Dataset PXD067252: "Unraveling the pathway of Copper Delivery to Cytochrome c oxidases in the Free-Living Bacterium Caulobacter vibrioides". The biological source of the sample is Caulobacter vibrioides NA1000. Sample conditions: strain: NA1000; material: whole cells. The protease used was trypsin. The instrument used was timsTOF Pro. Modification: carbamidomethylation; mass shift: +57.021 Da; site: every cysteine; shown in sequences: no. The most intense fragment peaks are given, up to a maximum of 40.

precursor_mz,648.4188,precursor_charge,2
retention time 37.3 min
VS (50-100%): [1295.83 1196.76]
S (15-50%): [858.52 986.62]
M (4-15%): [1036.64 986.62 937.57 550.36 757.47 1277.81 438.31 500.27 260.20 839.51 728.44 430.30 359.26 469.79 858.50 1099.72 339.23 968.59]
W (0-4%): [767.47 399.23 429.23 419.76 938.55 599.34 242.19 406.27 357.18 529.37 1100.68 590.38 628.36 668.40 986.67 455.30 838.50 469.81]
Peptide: VPLKTDLVAVLK, 99%
Cleavages seen: 9 of 11
Protein match: Small-conductance mechanosensitive channel (mcsS, A0A0H3CDV2)
Residues: 205-216
Stretches of unproven order: D6-L7, L11-K12
Fragment matches: y2+ (260.20), y3+ (359.26), y4+ (430.30), y5+ (529.37), y7+ (757.47), y8+ (858.52), y9+ (986.62), y10+ (1099.72), y10++ (550.36), y11+ (1196.76), b4+ (438.31), b7+ (767.47), b9+ (937.57), b10+ (1036.64), y2-H2O+ (242.19), y11-NH3++ (590.38), precursor+ (1295.83), internal-DLVA (399.23), internal-PLKTDL (668.40)